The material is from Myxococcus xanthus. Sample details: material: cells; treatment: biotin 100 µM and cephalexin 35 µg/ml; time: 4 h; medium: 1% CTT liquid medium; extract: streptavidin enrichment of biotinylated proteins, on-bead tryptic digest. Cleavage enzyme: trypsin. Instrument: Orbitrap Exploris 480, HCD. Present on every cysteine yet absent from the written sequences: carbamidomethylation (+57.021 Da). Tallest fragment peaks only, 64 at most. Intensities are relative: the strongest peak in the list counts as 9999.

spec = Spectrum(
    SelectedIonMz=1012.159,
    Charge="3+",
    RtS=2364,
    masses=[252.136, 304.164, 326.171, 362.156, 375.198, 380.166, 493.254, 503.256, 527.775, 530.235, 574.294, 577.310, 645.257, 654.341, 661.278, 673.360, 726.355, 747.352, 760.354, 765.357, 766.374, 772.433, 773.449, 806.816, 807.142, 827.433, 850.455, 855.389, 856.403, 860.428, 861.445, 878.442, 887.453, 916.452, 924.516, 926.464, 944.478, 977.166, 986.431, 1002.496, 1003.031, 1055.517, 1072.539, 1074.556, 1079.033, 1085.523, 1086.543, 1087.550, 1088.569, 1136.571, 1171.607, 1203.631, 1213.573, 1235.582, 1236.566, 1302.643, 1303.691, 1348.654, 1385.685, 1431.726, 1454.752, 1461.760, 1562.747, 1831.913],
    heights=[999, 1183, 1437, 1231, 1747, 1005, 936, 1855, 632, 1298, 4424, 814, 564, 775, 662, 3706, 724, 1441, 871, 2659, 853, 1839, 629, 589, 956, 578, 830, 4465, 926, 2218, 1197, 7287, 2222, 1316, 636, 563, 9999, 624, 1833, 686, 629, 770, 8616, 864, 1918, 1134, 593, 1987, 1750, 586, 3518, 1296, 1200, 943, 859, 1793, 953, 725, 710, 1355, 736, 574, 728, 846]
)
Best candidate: MTFLSGQIPLDPATMEMVQGDVVAQAER
Match confidence: 0.99
Monoisotopic mass: 3033.4610 Da
Backbone bonds with an ion: 18 of 27
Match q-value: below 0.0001
Precursor neutral mass: 3033.455 Da
Residues the ladder does not order: M1-F3, S5-Q7, P9-L10, P12-T14, M15-E16, E27-R28
Peak annotations: y4(2+) 252.14, y2 304.16, int PLD 326.17, b3-H2O 362.16, y3 375.20, b3 380.17, b4 493.25, y4 503.26, y10-H2O(2+) 527.78, y5 574.29, y11-H2O(2+) 577.31, y6 673.36, b7-H2O 747.35, b7 765.36, y7 772.43, a8 850.46, b8-H2O 860.43, b8 878.44, y8 887.45, y17(2+) 916.45, y9-H2O 926.46, y9 944.48, y10-NH3 1055.52, y10 1072.54, y20(2+) 1079.03, b10 1088.57, y11 1171.61, b11 1203.63, y12 1302.64, b14-H2O 1454.75, y14 1562.75